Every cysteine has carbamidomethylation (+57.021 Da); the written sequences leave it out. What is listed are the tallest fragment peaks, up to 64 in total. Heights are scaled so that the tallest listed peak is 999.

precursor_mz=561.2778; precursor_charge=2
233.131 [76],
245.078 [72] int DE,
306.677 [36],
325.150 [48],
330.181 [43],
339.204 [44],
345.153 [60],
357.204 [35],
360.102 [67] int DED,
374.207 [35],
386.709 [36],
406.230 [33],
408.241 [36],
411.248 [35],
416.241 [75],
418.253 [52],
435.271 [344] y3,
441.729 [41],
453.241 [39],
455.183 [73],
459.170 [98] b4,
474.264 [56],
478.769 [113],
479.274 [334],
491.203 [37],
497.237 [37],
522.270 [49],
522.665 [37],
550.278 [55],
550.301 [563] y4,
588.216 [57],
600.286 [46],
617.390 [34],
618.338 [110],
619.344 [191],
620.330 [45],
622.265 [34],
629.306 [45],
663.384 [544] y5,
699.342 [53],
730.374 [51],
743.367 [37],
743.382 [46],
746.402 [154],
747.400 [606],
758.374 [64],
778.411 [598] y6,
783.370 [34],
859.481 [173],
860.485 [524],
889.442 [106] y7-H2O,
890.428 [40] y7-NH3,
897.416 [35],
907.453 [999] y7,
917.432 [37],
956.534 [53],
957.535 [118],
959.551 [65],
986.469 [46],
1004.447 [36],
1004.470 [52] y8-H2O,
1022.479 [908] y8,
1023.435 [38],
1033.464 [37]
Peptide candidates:
1. VDEDLDFLR - 99%
Chemical formula: C49H76N12O18 | Calculated monoisotopic mass: 1120.5401 Da | Share of listed intensity explained: 51% | Cleavages seen: 6 of 8 | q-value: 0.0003

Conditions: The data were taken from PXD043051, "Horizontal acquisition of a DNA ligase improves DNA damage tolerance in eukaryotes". The material is from Adineta vaga. The proteins were cleaved with trypsin. Run on timsTOF Pro.